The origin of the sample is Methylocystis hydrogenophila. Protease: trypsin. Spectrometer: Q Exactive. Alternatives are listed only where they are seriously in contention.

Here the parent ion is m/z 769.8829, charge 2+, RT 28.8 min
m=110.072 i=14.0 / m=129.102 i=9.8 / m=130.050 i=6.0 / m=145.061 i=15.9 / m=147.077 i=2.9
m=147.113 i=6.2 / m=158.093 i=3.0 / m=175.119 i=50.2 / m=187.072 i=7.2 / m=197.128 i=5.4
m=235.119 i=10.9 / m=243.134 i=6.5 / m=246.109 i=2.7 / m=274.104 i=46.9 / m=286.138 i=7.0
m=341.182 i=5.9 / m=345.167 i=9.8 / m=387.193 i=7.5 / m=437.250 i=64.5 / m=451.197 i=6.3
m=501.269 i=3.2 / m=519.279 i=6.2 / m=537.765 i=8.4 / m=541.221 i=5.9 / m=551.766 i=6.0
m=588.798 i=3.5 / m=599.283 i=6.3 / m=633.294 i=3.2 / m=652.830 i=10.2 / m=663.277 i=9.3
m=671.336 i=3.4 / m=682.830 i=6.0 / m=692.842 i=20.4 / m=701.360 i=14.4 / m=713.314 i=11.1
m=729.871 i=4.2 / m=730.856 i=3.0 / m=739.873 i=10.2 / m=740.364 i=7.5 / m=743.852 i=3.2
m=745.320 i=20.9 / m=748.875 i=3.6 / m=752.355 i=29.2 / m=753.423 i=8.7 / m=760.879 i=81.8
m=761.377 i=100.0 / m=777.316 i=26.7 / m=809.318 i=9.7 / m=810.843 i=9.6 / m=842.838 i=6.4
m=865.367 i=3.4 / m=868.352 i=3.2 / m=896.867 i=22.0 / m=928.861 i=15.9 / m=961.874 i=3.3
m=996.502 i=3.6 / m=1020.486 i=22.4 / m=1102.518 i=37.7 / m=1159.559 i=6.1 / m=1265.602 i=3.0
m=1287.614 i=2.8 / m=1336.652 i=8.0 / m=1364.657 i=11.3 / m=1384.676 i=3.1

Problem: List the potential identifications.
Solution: HPQRPHFSDYVR 99%

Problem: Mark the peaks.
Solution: {"H immonium": 110.072, "y1-NH3": 158.093, "y1": 175.119, "b2": 235.119, "b3-H2O": 345.167, "y3": 437.250, "b4-H2O": 501.269, "b4": 519.279, "b9++": 551.766, "y9++": 588.798, "b10++": 633.294, "y10++": 652.830, "b11++": 682.830, "y11-NH3++": 692.842, "y11++": 701.360, "precursor-H2O++": 760.879, "precursor-NH3++": 761.377, "y8": 1020.486, "b9": 1102.518, "y9-NH3": 1159.559, "y10-NH3": 1287.614, "a11": 1336.652, "b11": 1364.657, "y11-NH3": 1384.676}